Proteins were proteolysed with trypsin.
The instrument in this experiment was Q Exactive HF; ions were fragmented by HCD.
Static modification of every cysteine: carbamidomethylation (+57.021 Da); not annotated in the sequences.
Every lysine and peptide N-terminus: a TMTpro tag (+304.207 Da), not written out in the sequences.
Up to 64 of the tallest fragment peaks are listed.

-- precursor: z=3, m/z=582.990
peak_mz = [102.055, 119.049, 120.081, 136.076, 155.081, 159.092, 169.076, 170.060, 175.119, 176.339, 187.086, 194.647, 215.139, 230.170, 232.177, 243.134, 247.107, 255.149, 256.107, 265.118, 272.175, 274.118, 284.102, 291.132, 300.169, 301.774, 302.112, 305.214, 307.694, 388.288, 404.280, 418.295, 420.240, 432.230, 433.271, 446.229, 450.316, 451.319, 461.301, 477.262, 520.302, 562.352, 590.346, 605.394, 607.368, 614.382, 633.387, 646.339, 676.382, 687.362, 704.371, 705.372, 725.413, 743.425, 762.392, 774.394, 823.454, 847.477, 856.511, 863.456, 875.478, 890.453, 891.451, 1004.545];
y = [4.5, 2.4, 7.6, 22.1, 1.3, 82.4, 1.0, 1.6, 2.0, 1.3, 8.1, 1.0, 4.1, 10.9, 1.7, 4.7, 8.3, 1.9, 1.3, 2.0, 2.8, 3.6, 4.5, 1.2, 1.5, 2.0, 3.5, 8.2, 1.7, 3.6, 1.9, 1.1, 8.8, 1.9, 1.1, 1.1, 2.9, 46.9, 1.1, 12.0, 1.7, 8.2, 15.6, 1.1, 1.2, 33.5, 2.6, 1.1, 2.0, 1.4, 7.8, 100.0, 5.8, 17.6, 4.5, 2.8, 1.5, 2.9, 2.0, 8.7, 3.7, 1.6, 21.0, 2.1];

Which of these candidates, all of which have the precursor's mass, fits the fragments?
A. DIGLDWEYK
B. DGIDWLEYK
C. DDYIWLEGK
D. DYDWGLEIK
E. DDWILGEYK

The answer is B.

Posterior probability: 99%
Annotated peaks:
451.32 y1
614.38 y2
307.69 y2^2+
743.43 y3
856.51 y4
420.24 b1
477.26 b2
590.35 b3
705.37 b4
891.45 b5
1004.55 b6
725.41 y3-H2O
687.36 b4-H2O
562.35 a3
863.46 a5
215.14 int(LE-CO)
243.13 int(LE)
272.18 int(WL-CO)
274.12 int(DW-CO)
300.17 int(WL)
302.11 int(DW)
102.06 immonium E
136.08 immonium Y
159.09 immonium W
305.21 cleaved tag